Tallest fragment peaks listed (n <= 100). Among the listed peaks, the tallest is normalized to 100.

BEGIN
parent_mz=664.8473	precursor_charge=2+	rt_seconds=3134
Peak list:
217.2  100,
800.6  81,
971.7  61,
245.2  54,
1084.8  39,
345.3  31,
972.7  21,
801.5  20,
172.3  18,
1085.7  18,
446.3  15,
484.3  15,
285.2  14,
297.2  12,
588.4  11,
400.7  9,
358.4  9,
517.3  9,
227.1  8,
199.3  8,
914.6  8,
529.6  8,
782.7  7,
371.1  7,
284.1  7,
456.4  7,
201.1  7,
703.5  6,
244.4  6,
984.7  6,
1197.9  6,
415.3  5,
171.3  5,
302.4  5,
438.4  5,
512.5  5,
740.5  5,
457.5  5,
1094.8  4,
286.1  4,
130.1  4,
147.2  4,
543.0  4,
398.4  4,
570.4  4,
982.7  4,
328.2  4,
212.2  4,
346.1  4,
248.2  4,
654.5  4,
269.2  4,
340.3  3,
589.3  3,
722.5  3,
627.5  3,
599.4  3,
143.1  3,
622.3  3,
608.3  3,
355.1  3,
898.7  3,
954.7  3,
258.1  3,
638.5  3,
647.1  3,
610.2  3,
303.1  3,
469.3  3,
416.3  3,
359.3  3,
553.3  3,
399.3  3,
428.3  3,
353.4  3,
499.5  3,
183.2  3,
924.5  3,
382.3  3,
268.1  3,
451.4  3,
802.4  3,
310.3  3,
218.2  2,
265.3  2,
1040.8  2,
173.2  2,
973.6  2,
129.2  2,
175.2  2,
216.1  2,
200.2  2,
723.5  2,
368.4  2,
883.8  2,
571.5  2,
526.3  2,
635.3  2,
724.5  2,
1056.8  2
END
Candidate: MLLGNPDAATPTK
ID confidence: confident, 99%
PTMs: none; Formula: C57H97N15O19S; Share of listed intensity explained: 65%; Bond coverage: 12 of 12; Taxon: Deinococcus radiodurans; Observed mass: 1327.680 Da; Order not fixed by the main ion series: none
Interpreted peaks:
y1-H2O 129.2
y1 147.2
a2 217.2
b2-H2O 227.1
b2 245.2
y2 248.2
b3-H2O 340.3
y3 345.3
b3 358.4
b3 iso1 359.3
y8++ 400.7
b4 415.3
y4 446.3
y5-H2O 499.5
b5-NH3 512.5
y5 517.3
y6-H2O 570.4
y6 588.4
y6 iso1 589.3
y7 703.5
y8 800.6
y8 iso1 801.5
y9 914.6
y10 971.7
y10 iso1 972.7
b10 984.7
y11 1084.8
y11 iso1 1085.7
y12 1197.9

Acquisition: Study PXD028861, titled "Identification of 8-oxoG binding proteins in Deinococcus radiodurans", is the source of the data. The sample was sourced from Deinococcus radiodurans R1 = ATCC 13939 = DSM 20539. Conditions of this sample: strain: R1 (ATCC 13939); material: whole-cell lysate; genotype: wild type; treatment: 8-oxoG-modified RNA bait; medium: TGY; time: harvested at OD600 0.8; extract: RNA affinity pull-down eluate. The sample was digested using trypsin. Fragmentation was carried out by HCD. The fragment scans are low resolution (about ±0.5 m/z).